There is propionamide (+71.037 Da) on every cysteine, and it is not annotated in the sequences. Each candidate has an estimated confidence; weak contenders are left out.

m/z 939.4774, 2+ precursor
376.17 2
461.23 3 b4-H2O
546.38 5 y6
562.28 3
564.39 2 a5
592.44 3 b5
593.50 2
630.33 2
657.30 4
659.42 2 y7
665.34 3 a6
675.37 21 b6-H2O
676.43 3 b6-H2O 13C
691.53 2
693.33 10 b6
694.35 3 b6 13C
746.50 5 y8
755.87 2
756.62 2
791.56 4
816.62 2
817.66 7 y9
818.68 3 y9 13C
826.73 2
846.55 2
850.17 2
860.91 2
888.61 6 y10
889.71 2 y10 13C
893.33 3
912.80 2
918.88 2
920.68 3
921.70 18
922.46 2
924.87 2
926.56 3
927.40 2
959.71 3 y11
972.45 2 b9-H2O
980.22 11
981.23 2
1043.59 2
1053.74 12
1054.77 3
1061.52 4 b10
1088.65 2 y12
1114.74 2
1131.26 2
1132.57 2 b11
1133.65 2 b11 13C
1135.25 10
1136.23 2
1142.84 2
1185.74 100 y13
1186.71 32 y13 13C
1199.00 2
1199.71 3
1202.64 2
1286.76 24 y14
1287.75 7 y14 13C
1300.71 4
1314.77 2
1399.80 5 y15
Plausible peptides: {"EGYELTPEAAASLGISAAK": "99%"}
Mods: none
Chemical formula: C82H132N20O30
Precursor error: -0.8 ppm
Matched intensity: 67%
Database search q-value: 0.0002
Neutral mass: 1876.940 Da

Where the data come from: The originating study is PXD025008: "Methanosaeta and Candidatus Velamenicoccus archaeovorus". Recorded for this sample: run type: fraction series; organism: Methanosaeta and Candidatus Velamenicoccus archaeovorus (enrichment culture); material: cells; medium: methanogenic medium with limonene as carbon source; extract: 10 000 S pellet (10kS cells); fraction: gel slice 02. Proteins were proteolysed with trypsin. How were the spectra acquired? On LTQ Orbitrap Velos, using CID. Expect fragment mass errors of up to 0.5 m/z.